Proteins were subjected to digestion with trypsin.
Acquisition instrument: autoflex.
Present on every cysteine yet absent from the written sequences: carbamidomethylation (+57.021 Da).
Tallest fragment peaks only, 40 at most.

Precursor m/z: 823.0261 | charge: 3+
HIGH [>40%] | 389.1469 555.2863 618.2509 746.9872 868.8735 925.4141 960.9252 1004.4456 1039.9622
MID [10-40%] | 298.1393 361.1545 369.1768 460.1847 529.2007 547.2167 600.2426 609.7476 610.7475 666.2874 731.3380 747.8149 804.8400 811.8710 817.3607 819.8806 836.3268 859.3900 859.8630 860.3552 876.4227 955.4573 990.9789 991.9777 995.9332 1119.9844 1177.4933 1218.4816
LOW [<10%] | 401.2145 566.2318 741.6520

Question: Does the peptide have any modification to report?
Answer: Yes, it carries phosphorylation on S18.

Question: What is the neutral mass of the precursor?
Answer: From (m/z − 1.00728) × 3 we get 2466.056 Da.

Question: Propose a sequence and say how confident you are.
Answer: LDCASAIQNYLSGTHGGS(+79.97)PGPER
Posterior probability: 0.98

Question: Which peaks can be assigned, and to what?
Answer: y(3) 401.2145, y(5) 555.2863, y(8) 836.3268, y(11)²⁺ 566.2318, y(12) 1218.4816, y(12)²⁺ 609.7476, y(13)²⁺ 666.2874, y(14)²⁺ 747.8149, y(15)²⁺ 804.8400, y(16)²⁺ 868.8735, y(17)²⁺ 925.4141, y(18)²⁺ 960.9252, y(19)²⁺ 1004.4456, y(20)²⁺ 1039.9622, y(21)²⁺ 1119.9844, y(21)³⁺ 746.9872, y(22)²⁺ 1177.4933, b(3) 389.1469, b(4) 460.1847, b(5) 547.2167, b(6) 618.2509, b(7) 731.3380, b(8) 859.3900, y(16)-H3PO4²⁺ 819.8806, y(16)-H2O²⁺ 859.8630, y(16)-NH3²⁺ 860.3552, y(17)-H3PO4²⁺ 876.4227, y(19)-H3PO4²⁺ 955.4573, y(19)-NH3²⁺ 995.9332, y(20)-H3PO4²⁺ 990.9789, b(5)-H2O 529.2007, b(6)-H2O 600.2426, a(3) 361.1545, parent-NH3³⁺ 817.3607